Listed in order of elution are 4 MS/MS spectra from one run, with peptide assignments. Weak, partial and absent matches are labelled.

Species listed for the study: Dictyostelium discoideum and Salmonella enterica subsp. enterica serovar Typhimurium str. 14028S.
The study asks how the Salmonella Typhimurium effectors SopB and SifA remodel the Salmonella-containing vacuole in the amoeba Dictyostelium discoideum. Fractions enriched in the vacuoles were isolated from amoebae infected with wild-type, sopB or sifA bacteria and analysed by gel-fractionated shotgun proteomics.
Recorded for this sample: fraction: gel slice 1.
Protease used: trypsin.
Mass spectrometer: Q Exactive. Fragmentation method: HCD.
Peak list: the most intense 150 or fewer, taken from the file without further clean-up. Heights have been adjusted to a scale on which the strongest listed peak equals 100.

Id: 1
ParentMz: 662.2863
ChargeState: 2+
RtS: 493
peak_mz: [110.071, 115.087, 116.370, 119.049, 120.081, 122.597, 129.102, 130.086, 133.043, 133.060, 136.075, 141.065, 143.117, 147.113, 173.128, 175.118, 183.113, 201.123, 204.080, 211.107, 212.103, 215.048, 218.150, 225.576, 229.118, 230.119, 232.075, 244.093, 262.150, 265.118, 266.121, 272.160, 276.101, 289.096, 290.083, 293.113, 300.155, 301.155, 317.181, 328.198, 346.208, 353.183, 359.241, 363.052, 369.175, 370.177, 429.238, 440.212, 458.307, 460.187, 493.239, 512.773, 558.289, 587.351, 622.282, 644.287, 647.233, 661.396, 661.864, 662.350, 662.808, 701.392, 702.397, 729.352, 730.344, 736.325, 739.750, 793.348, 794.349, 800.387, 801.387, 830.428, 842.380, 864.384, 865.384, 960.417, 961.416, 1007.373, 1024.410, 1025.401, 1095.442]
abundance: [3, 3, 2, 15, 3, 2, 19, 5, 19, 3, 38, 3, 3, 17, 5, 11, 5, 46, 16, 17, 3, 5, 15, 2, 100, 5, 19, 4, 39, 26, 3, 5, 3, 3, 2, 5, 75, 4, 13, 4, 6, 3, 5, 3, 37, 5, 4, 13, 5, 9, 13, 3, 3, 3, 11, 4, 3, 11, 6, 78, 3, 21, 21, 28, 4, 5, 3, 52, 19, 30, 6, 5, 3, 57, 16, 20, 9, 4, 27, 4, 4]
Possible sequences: {"[Formyl]-SIAC[Carbamidomethyl]AGNEM[Oxidation]QAK": "85%"}
Explained peaks: 129.10 = y1-H2O, 130.09 = y1-NH3, 133.04 = imm C(cam), 147.11 = y1, 201.12 = a2, 204.08 = internal AC[Carbamidomethyl]-CO, 211.11 = b2-H2O, 218.15 = y2, 229.12 = b2, 230.12 = b2 13C, 232.08 = internal AC[Carbamidomethyl], 244.09 = internal NE, 272.16 = a3, 276.10 = internal M[Oxidation]Q, 289.10 = internal C[Carbamidomethyl]AG, 300.16 = b3, 301.16 = b3 13C, 328.20 = y3-H2O, 346.21 = y3, 460.19 = b4, 493.24 = y4, 558.29 = y5-CH4SO, 622.28 = y5, 729.35 = y7-CH4SO, 736.33 = y6, 793.35 = y7, 794.35 = y7 13C, 800.39 = y8-CH4SO, 801.39 = y8-CH4SO 13C, 864.38 = y8, 865.38 = y8 13C, 960.42 = y9-CH4SO, 961.42 = y9-CH4SO 13C, 1007.37 = y9-NH3, 1024.41 = y9, 1095.44 = y10

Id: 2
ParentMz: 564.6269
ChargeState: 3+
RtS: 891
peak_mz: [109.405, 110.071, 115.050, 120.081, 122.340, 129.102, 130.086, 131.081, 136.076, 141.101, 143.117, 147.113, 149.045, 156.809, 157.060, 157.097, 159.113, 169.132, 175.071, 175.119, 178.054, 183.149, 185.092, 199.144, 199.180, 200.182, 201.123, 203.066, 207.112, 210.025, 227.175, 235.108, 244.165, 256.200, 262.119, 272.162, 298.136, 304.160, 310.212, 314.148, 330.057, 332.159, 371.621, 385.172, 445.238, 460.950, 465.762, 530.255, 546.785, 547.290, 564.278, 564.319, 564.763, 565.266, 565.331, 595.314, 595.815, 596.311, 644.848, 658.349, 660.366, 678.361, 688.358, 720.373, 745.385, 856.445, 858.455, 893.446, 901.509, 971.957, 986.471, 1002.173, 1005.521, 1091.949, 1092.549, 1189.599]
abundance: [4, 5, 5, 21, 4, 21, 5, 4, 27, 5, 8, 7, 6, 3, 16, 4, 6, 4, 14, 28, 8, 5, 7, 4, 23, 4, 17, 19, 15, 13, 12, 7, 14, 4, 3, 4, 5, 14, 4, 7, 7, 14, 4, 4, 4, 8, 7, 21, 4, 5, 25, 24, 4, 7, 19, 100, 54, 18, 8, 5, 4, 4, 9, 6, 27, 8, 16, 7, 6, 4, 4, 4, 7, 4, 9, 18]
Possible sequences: {"SDLSVPSFLSKPEER as its M+1 isotope": "99%"}
Explained peaks: 120.08 = imm F, 157.10 = internal PS-CO, 175.07 = a2, 175.12 = y1, 185.09 = internal PS, 201.12 = internal LS, 203.07 = b2, 207.11 = internal SF-CO, 235.11 = internal SF, 298.14 = b3-H2O, 304.16 = y2, 314.15 = internal PSF-H2O, 332.16 = internal PSF, 385.17 = b4-H2O, 530.26 = y4, 546.79 = y9 2+, 547.29 = y9 2+ 13C, 595.31 = y10 2+, 595.82 = y10 2+ 13C, 596.31 = y10 2+ 13C2, 644.85 = y11 2+, 658.35 = y5, 660.37 = internal PSFLSK, 688.36 = y12 2+, 745.39 = y6, 858.46 = y7, 1005.52 = y8, 1092.55 = y9, 1189.60 = y10

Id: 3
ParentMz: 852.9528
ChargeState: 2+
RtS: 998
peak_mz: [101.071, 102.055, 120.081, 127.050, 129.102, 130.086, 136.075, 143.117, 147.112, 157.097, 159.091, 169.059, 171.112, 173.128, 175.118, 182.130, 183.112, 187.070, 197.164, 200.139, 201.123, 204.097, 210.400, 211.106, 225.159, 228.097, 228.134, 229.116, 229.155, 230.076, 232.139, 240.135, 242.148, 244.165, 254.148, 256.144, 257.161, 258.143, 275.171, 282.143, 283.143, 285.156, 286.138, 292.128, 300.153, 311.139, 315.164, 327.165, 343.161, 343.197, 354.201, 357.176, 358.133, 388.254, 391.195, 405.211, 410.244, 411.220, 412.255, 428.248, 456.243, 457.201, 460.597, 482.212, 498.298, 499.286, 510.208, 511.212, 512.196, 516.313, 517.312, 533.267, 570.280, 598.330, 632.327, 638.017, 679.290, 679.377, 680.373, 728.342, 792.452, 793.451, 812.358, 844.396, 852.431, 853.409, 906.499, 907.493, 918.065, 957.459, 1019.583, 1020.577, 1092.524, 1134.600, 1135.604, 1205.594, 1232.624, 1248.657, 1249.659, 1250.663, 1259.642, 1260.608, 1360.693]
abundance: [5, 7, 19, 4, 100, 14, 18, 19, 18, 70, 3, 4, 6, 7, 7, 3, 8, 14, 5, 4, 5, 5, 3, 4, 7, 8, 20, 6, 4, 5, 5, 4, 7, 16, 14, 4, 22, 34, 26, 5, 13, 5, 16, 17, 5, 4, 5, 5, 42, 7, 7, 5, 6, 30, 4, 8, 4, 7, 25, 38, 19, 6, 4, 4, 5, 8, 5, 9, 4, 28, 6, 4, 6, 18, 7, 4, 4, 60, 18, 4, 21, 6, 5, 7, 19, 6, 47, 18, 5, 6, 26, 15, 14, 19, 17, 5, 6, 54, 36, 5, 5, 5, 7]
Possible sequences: {"GVEGINDLNIYQIQK as its M+1 isotope": "99%"}
Explained peaks: 101.07 = imm Q, 102.06 = imm E, 129.10 = a2, 130.09 = y1-NH3, 136.08 = imm Y, 143.12 = internal GI-CO, 147.11 = y1, 157.10 = b2, 169.06 = internal EG-H2O, 171.11 = internal GI, 187.07 = internal EG, 200.14 = internal IN-CO, 201.12 = internal VE-CO, 211.11 = internal VE-H2O, 228.13 = internal IN, 229.12 = internal VE, 230.08 = internal ND, 242.15 = internal QI, 257.16 = y2-H2O, 258.14 = a3, 275.17 = y2, 282.14 = internal EGI-H2O, 285.16 = internal GIN, 286.14 = b3, 292.13 = internal YQ, 300.15 = internal EGI, 315.16 = a4, 343.16 = b4, 388.25 = y3, 391.20 = internal NIY, 405.21 = internal IYQ, 428.25 = a5, 456.24 = b5, 457.20 = internal NDLN, 498.30 = y4-H2O, 499.29 = y4-NH3, 516.31 = y4, 517.31 = y4 13C, 533.27 = internal YQIQ, 570.28 = b6, 679.38 = y5, 792.45 = y6, 793.45 = y6 13C, 906.50 = y7, 1019.58 = y8, 1134.60 = y9, 1135.60 = y9 13C, 1248.66 = y10, 1249.66 = y10 13C, 1250.66 = y10 13C2

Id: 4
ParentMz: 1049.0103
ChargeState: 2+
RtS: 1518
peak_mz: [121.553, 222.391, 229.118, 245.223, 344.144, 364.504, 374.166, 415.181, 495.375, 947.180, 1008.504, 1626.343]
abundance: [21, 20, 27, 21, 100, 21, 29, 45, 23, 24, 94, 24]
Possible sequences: {"[Formyl]-SIDAPSIYVDPFENNFIK": "35%"}
Explained peaks: 229.12 = b2, 344.14 = b3, 415.18 = b4, 1008.50 = y8